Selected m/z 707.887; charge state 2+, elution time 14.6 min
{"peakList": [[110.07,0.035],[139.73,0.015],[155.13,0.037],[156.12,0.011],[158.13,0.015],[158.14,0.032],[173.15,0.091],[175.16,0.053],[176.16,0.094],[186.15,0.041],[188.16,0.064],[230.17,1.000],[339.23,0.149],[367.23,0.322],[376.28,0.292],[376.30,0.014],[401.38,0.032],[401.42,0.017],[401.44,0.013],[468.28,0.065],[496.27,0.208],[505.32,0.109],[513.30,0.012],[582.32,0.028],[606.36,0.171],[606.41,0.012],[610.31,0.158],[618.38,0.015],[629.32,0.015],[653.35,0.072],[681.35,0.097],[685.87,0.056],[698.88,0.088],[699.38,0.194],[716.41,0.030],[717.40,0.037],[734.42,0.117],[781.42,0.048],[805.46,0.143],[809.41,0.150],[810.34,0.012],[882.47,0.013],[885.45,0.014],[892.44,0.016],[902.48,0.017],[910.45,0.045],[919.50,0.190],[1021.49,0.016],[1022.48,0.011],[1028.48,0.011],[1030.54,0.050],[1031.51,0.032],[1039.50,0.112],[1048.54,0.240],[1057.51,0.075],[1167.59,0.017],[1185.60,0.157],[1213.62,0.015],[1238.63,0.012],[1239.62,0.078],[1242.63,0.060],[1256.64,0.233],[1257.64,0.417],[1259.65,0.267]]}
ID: (tmt)-HENAQTEK(tmt)
Certainty: 0.99
Mods: a TMT 6/10/11-plex tag on the N-terminus and a TMT 6/10/11-plex tag on K8; Elemental formula: C54[13C]8H101N15[15N]2O20; Explained intensity: 68%; Backbone bonds with an ion: 7 of 7; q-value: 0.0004; Species: Rattus norvegicus; Observed mass: 1413.759 Da
Fragment assignments:
110.07: imm(H)
230.17: whole tag
339.23: a1
367.23: b1
376.28: y1
468.28: a2
496.27: b2
505.32: y2
582.32: a3
606.36: y3
610.31: b3
653.35: a4
681.35: b4
698.88: prec-18(2+)
699.38: prec-17(2+)
716.41: y4-18
717.40: y4-17
734.42: y4
781.42: a5
805.46: y5
809.41: b5
882.47: a6
892.44: b6-18
902.48: y6-17
910.45: b6
919.50: y6
1021.49: b7-18
1022.48: b7-17
1030.54: y7-18
1031.51: y7-17
1039.50: b7
1048.54: y7

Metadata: Source species: Rattus norvegicus. The protease here was trypsin. Instrument = Q Exactive; fragmentation = HCD.